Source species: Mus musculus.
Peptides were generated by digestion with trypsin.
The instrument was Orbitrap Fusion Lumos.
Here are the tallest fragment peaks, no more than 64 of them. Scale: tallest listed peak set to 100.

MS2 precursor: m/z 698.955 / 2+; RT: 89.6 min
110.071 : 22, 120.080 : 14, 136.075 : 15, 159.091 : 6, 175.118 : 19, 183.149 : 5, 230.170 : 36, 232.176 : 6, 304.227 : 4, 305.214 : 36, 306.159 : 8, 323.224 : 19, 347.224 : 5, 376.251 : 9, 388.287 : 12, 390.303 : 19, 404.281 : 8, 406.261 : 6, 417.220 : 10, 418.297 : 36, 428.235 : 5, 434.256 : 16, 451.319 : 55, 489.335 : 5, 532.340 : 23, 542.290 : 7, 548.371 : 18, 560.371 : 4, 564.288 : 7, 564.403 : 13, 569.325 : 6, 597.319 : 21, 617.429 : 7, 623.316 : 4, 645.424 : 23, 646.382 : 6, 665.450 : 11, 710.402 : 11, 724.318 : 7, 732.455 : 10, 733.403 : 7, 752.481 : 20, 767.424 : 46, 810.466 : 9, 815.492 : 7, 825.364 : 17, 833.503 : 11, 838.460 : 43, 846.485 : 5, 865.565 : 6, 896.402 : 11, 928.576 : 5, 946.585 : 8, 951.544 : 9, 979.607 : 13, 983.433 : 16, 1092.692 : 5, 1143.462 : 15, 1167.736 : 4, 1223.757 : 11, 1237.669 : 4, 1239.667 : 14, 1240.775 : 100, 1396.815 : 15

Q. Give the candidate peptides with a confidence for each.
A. [+304.2071]-INLSTLK[+304.2071] (confidence 99%)

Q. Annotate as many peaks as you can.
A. 451.319 = y1 | 305.214 = whole tag | 418.297 = b1 | 645.424 = b3 | 532.340 = b2 | 752.481 = y4 | 390.303 = a1 | 564.403 = y2 | 979.607 = y6 | 833.503 = b5 | 665.450 = y3 | 732.455 = b4 | 946.585 = b6 | 617.429 = a3 | 815.492 = b5-H2O | 865.565 = y5 | 928.576 = b6-H2O

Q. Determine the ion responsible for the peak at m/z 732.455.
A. m/z 732.455 is due to b4, that is, the first 4 residues (INLS), charge 1+.

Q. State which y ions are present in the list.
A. y1, y2, y3, y4, y5 and y6.

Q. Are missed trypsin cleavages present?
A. No missed cleavages.